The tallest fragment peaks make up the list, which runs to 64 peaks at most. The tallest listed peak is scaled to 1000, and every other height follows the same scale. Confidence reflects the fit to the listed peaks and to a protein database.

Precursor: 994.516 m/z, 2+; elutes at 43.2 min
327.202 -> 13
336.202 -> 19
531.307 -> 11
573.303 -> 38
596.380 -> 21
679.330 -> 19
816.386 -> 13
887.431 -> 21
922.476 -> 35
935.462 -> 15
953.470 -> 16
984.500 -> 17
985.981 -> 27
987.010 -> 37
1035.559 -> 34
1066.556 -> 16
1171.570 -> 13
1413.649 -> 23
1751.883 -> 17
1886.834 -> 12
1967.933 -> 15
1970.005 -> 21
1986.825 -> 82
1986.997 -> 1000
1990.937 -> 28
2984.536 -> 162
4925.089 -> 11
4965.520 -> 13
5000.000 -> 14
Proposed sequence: VHVTENSSVLPDDVLAHR
Conf.: 60%
Peak annotations: [(336.202, "b3"), (573.303, "b11-H2O^2+"), (922.476, "y8"), (935.462, "b9-H2O"), (953.470, "b9"), (1035.559, "y9"), (1066.556, "b10"), (1751.883, "y16")]

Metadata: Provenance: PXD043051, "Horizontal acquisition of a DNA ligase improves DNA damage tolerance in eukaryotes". Derived from Adineta vaga. Sample details: material: whole animal soluble protein extract. The protease used was trypsin. Data were collected on timsTOF Pro.